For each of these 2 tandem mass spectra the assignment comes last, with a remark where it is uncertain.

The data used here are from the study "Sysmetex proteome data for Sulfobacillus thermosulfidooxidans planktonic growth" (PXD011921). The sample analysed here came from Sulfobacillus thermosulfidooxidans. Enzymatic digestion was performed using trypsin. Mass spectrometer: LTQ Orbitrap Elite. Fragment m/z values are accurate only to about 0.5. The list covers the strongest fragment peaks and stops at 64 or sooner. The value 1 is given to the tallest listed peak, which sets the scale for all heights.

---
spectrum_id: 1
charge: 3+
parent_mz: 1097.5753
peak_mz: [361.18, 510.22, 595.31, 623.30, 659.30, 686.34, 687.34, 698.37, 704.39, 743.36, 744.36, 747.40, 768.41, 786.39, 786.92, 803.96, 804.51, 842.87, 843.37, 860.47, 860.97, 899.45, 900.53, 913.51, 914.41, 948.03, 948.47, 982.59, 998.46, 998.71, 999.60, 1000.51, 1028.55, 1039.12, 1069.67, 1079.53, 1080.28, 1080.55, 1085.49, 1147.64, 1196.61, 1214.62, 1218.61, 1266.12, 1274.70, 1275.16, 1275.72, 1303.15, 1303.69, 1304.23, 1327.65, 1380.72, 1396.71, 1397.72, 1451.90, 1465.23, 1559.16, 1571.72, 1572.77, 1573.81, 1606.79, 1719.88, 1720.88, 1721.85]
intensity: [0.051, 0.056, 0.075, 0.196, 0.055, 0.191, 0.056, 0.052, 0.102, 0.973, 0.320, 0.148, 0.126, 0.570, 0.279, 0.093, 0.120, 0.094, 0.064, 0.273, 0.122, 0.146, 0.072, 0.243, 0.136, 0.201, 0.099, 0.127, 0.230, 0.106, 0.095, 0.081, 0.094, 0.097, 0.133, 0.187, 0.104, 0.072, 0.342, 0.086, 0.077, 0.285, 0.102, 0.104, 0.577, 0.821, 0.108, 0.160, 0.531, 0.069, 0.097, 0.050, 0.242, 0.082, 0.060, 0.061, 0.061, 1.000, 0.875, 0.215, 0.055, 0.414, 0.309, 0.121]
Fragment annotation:
361.18: y2
686.34: y5
743.36: y6
913.51: y8
1028.55: y9
1085.49: y10
1214.62: y11
1327.65: y12
1571.72: y14
842.87: y15^2+
948.03: y17^2+
786.39: b7
998.46: b9
1396.71: b13
747.40: b14^2+
1606.79: b15
803.96: b15^2+
1719.88: b16
860.47: b16^2+
982.59: b18^2+
1039.12: b19^2+
1218.61: b23^2+
1275.16: b24^2+
1303.15: b25^2+
1559.16: b29^2+
1380.72: y26-H2O^2+
768.41: b7-H2O
1079.53: b10-H2O
899.45: b8 or y16^2+
1266.12: b24-NH3^2+ or b24-H2O^2+
687.34: y5 13C
744.36: y6 13C
914.41: y8 13C
1397.72: b13 13C
1572.77: y14 13C
1720.88: b16 13C
Best match: IVYHN(+0.98)GTIVVPSDPIIPFIEGDGIGPDIWR, probability 0.55

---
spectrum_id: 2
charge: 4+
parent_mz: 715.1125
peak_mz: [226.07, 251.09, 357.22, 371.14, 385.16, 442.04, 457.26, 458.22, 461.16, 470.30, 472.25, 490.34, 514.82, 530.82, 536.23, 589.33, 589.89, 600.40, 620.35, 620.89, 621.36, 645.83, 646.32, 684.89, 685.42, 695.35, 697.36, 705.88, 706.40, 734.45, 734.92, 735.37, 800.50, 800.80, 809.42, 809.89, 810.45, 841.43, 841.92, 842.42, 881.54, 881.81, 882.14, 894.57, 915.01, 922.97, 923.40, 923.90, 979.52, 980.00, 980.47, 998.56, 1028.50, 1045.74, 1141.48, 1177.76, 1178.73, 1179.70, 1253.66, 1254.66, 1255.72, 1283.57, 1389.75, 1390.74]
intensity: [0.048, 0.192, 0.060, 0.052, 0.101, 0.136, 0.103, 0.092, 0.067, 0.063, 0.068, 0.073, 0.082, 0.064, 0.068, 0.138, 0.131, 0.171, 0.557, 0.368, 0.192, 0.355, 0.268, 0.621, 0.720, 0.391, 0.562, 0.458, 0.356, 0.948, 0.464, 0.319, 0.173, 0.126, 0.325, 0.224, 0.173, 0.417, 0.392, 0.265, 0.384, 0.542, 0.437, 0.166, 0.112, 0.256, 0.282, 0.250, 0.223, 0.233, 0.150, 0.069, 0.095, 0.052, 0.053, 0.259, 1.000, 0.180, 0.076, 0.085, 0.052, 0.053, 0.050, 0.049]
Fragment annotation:
620.35: y12^2+
684.89: y13^2+
457.26: y13^3+
734.45: y14^2+
841.43: y16^2+
915.01: y17^2+
979.52: y18^2+
881.81: y24^3+
1028.50: b9
514.82: b9^2+
645.83: b11^2+
1389.75: b12
695.35: b12^2+
809.42: b14^2+
470.30: y4-NH3
894.57: y9-NH3
1390.74: b12 13C
Best match: TLNEGERVEFDVVEGDRGPQAANVVR selected as M+1, probability 0.90